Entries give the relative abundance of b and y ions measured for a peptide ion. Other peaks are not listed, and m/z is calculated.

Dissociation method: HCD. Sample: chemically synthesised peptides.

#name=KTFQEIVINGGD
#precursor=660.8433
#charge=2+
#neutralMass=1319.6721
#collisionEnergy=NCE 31
Product m/z;height;annotation
134.045;49.0;y1
191.066;20.8;y2
230.150;2.1;b2
248.088;26.6;y3
362.131;26.8;y4
374.205;3.2;b6++
377.218;1.7;b3
423.740;3.7;b7++
475.215;8.8;y5
505.277;6.1;b4
565.814;6.9;b10++
574.283;6.8;y6
634.320;26.1;b5
747.404;57.8;b6
846.472;100.0;b7
959.556;43.5;b8
1073.599;13.0;b9
1130.620;1.9;b10

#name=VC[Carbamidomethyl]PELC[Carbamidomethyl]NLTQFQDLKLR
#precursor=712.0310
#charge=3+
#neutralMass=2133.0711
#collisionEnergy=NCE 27
Product m/z;height;annotation
175.119;2.9;y1
260.106;30.2;b2
265.195;0.4;y4++
288.203;2.5;y2
416.298;1.9;y3
460.272;0.9;y7++
486.202;0.5;b4
524.301;0.6;y8++
529.382;3.7;y4
574.825;1.7;y9++
599.286;0.3;b5
631.367;0.8;y10++
644.409;3.1;y5
688.388;1.8;y11++
768.404;7.9;y12++
772.468;3.1;y6
824.946;9.4;y13++
889.467;3.2;y14++
919.536;4.8;y7
937.993;100.0;y15++
980.487;0.3;b16++
1018.009;0.5;y16++
1047.595;3.7;y8
1148.642;6.2;y9
1261.726;1.5;y10
1375.769;1.8;y11
1535.800;1.2;y12
1648.884;0.3;y13

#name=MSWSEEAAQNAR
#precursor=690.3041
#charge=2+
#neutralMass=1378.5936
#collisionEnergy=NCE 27
Product m/z;height;annotation
175.119;9.1;y1
219.080;13.2;b2
246.156;8.3;y2
360.199;16.5;y3
405.159;9.1;b3
488.258;24.7;y4
492.191;6.7;b4
559.295;47.8;y5
581.268;24.6;y10++
621.234;3.2;b5
624.784;4.0;y11++
630.332;52.4;y6
750.276;2.8;b6
759.374;61.4;y7
821.313;1.9;b7
888.417;52.3;y8
975.449;100.0;y9
1020.409;1.1;b9
1161.528;20.2;y10
1248.560;12.3;y11

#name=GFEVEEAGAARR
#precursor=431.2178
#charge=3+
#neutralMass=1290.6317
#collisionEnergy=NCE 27
Product m/z;height;annotation
175.119;2.5;y1
205.097;15.0;b2
265.662;0.9;y5++
301.180;7.5;y6++
334.140;4.8;b3
365.701;9.0;y7++
430.223;29.6;y8++
479.757;57.2;y9++
530.316;1.0;y5
544.278;100.0;y10++
601.353;1.0;y6
730.395;1.0;y7
859.438;0.4;y8

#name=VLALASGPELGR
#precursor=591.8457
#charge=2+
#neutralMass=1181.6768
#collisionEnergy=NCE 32
Product m/z;height;annotation
175.119;5.0;y1
213.160;71.5;b2
232.140;5.8;y2
284.197;73.1;b3
314.674;2.9;y6++
345.224;8.0;y3
358.190;0.9;y7++
393.709;1.6;y8++
397.281;7.4;b4
450.251;1.5;y9++
468.318;3.6;b5
485.769;1.0;y10++
542.311;1.0;y11++
571.320;21.3;y5
628.341;45.7;y6
715.373;90.6;y7
786.410;100.0;y8
899.495;38.6;y9
970.532;76.5;y10
1083.616;3.9;y11

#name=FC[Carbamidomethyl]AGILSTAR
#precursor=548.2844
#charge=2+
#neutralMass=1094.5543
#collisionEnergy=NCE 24
Product m/z;height;annotation
175.119;1.5;y1
246.156;0.7;y2
308.106;44.6;b2
347.204;2.7;y3
379.143;12.7;b3
434.236;16.2;y4
436.165;6.9;b4
474.750;15.8;y9++
547.320;42.5;y5
549.249;8.7;b5
660.404;8.0;y6
662.333;3.0;b6
717.425;42.3;y7
788.462;100.0;y8
948.493;5.9;y9